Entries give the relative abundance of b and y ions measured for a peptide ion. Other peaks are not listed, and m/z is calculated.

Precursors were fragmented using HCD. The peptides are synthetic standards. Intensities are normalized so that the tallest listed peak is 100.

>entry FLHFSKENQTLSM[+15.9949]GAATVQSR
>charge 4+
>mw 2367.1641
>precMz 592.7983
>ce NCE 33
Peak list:
* 175.119; 15 (y1)
* 261.160; 4 (b2)
* 262.151; 9 (y2)
* 295.666; 2 (y5^2)
* 390.210; 43 (y3)
* 398.219; 26 (b3)
* 411.540; 4 (b10^3)
* 489.278; 43 (y4)
* 502.253; 2 (b8^2)
* 527.257; 2 (b13^3)
* 545.287; 8 (b4)
* 566.283; 4 (b9^2)
* 590.326; 69 (y5)
* 593.623; 2 (b16^3)
* 616.807; 12 (b10^2)
* 627.305; 3 (b17^3)
* 632.319; 9 (b5)
* 661.363; 100 (y6)
* 673.349; 12 (b11^2)
* 683.343; 3 (y13^2)
* 716.865; 10 (b12^2)
* 732.400; 6 (y7)
* 789.421; 20 (y8)
* 804.886; 4 (y15^2)
* 818.893; 14 (b14^2)
* 889.457; 2 (b7)
* 1003.500; 2 (b8)
* 1232.606; 2 (b10)
* 1345.690; 2 (b11)
* 1432.722; 2 (b12)
END

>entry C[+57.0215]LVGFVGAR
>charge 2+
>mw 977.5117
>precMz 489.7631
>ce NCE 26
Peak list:
* 175.119; 2 (y1)
* 274.122; 49 (b2)
* 303.178; 7 (y3)
* 353.206; 1 (y7^2)
* 373.190; 17 (b3)
* 402.246; 8 (y4)
* 430.212; 2 (b4)
* 549.314; 9 (y5)
* 577.280; 1 (b5)
* 606.336; 84 (y6)
* 705.404; 100 (y7)
* 818.488; 5 (y8)
END

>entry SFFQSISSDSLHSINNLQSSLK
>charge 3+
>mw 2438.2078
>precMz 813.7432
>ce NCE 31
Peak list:
* 147.113; 14 (y1)
* 235.108; 63 (b2)
* 260.197; 6 (y2)
* 347.229; 8 (y3)
* 382.176; 20 (b3)
* 434.261; 14 (y4)
* 510.235; 9 (b4)
* 562.320; 5 (y5)
* 597.267; 6 (b5)
* 620.836; 13 (y11^2)
* 675.404; 5 (y6)
* 720.894; 18 (y13^2)
* 778.407; 7 (y14^2)
* 821.923; 45 (y15^2)
* 865.439; 74 (y16^2)
* 903.489; 20 (y8)
* 921.981; 29 (y17^2)
* 965.497; 100 (y18^2)
* 1016.573; 7 (y9)
* 1029.527; 29 (y19^2)
* 1103.061; 24 (y20^2)
* 1240.664; 14 (y11)
* 1440.781; 7 (y13)
END

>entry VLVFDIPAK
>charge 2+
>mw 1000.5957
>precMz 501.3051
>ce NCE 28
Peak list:
* 147.113; 2 (y1)
* 213.160; 68 (b2)
* 218.150; 1 (y2)
* 312.228; 8 (b3)
* 315.203; 41 (y3)
* 345.695; 1 (y6^2)
* 395.229; 8 (y7^2)
* 428.287; 13 (y4)
* 451.771; 2 (y8^2)
* 459.297; 1 (b4)
* 543.314; 14 (y5)
* 574.324; 1 (b5)
* 687.408; 1 (b6)
* 690.382; 56 (y6)
* 789.451; 100 (y7)
* 902.535; 12 (y8)
END

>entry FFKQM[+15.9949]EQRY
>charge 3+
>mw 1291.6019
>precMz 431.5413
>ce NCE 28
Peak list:
* 182.081; 3 (y1)
* 295.144; 2 (b2)
* 338.182; 6 (y2)
* 349.670; 1 (b5^2)
* 435.692; 2 (y6^2)
* 466.241; 13 (y3)
* 499.740; 67 (y7^2)
* 551.298; 2 (b4)
* 556.271; 2 (b8^2)
* 573.274; 100 (y8^2)
* 595.283; 9 (y4)
* 742.319; 7 (y5)
* 870.377; 22 (y6)
END

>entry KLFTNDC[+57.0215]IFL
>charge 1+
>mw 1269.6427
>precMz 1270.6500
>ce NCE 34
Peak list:
* 242.186; 9 (b2)
* 279.170; 6 (y2)
* 389.255; 35 (b3)
* 490.302; 24 (b4)
* 552.285; 4 (y4)
* 604.345; 22 (b5)
* 719.372; 100 (b6)
* 879.403; 67 (b7)
* 992.487; 82 (b8)
* 1139.555; 38 (b9)
END

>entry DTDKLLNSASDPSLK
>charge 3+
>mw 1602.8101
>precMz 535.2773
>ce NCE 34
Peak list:
* 147.113; 46 (y1)
* 217.082; 18 (b2)
* 222.644; 3 (y4^2)
* 260.197; 13 (y2)
* 323.674; 2 (y6^2)
* 332.109; 2 (b3)
* 343.690; 1 (b6^2)
* 347.229; 6 (y3)
* 400.711; 2 (b7^2)
* 402.709; 1 (y8^2)
* 444.282; 100 (y4)
* 460.204; 7 (b4)
* 559.309; 7 (y5)
* 573.288; 15 (b5)
* 636.862; 1 (y12^2)
* 646.341; 45 (y6)
* 686.372; 13 (b6)
* 694.375; 2 (y13^2)
* 717.378; 12 (y7)
* 800.415; 4 (b7)
* 804.410; 9 (y8)
* 887.447; 3 (b8)
* 918.453; 4 (y9)
* 1031.537; 1 (y10)
* 1144.621; 1 (y11)
END